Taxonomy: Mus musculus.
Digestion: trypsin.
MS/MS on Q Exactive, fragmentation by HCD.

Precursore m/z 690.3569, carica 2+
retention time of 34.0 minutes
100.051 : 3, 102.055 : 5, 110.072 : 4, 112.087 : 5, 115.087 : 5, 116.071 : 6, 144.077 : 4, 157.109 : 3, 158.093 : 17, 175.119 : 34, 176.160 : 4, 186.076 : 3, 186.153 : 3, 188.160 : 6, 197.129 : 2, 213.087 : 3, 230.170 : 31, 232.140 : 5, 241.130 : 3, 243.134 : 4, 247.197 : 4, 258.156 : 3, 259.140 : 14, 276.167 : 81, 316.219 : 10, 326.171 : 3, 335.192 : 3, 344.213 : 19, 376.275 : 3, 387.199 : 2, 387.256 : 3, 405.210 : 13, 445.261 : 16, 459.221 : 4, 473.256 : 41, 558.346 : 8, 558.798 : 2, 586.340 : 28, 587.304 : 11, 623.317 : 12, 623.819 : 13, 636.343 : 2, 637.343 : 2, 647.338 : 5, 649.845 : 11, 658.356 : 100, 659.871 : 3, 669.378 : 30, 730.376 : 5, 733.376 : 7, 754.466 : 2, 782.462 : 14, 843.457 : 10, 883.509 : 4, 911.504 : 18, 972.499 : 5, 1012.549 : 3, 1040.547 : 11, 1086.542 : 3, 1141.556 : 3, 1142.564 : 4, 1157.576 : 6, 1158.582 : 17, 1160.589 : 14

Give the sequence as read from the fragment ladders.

The precursor m/z of 690.3569 at charge 2+ translates to a neutral mass of 1378.699 Da.

Stepping through the y ions from the C-terminus, beginning from water plus a proton (19.018):
y1 175.119: +156.101 = R
y2 276.167: +101.048 = T
y3 405.210: +129.043 = E
y5 647.338: +242.128 = possibly E + L/I (order not shown)
MH+ - last y ion: 732.37 = a gap, left open

Start at 1.007 (a proton) and follow the b series from the N-terminus:
b1 344.213: +343.206 = N with the terminal +229.16
b2 473.256: +129.043 = E
b3 586.340: +113.084 = L/I
b4 733.376: +147.036 = M(+15.99)

Together the steps give [+229.1629]-NELM[+15.9949][gap 242.128]ETR, with each open stretch written as its mass. Each L may be isoleucine.

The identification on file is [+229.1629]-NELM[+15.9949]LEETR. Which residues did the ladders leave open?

The gap of 242.128 is LE, calculated 242.127.
The peptide's calculated mass is 1378.697 Da.

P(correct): 99%
Fragment assignments:
  102.055 imm(E)
  112.087 imm(R-NH3)
  157.109 y1-H2O
  158.093 y1-NH3
  175.119 y1
  230.170 cleaved tag
  243.134 int. EL
  258.156 y2-H2O
  259.140 y2-NH3
  276.167 y2
  316.219 a1
  344.213 b1
  387.199 y3-H2O
  405.210 y3
  445.261 a2
  473.256 b2
  558.346 a3
  586.340 b3
  647.338 y5
  658.356 precursor-CH4SO++
  669.378 b4-CH4SO
  730.376 y6-CH4SO
  733.376 b4
  782.462 b5-CH4SO
  843.457 y7-CH4SO
  911.504 b6-CH4SO
  972.499 y8-CH4SO
  1040.547 b7-CH4SO
  1086.542 b7-H2O